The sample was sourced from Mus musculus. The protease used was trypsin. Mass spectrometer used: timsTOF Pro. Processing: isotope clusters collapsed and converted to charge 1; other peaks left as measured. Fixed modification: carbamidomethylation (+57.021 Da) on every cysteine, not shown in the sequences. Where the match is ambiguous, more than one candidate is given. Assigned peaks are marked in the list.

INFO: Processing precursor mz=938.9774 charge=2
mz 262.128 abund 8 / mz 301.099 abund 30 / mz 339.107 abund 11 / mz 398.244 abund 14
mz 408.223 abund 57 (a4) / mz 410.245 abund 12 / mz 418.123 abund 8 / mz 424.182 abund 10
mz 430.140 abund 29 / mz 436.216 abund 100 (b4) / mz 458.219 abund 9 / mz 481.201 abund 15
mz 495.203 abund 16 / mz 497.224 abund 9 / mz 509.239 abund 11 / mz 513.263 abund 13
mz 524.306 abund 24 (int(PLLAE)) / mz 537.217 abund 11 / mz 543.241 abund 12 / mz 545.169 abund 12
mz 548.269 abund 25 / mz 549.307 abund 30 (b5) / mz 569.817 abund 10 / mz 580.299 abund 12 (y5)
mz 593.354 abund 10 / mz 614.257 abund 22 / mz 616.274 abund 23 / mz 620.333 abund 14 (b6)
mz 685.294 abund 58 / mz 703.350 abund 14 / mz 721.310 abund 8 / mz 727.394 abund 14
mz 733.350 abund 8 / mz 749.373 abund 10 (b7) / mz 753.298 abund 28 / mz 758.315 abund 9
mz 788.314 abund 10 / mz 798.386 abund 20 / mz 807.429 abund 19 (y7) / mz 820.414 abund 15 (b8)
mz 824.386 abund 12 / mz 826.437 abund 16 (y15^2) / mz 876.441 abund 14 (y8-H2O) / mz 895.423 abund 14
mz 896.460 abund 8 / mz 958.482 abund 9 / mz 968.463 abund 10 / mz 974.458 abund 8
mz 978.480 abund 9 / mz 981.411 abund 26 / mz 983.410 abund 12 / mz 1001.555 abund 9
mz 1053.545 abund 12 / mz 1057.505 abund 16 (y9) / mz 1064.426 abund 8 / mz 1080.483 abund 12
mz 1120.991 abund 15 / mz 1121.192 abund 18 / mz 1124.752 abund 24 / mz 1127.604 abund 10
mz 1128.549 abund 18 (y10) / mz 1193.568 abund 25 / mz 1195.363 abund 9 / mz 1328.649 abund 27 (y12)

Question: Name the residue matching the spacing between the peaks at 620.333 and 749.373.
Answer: The gap equals 129.040 and corresponds to glutamate (E), which has a residue mass of 129.043.

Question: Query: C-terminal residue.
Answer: That is lysine (K).

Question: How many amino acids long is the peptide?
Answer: Residues: 17.

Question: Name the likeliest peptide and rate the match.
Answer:
1) (-17.03)-QNPLLAEAYSNLGNVYK - 99%

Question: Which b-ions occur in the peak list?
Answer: b4, b5, b6, b7 and b8.

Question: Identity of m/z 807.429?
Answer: m/z 807.429 corresponds to y7, i.e. the last 7 residues (NLGNVYK), charge 1+.

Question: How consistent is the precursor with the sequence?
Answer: Taking 938.9756 as the calculated m/z, the error equals +1.9 ppm.

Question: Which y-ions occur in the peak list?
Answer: y5, y7, y9, y10, y12 and y15.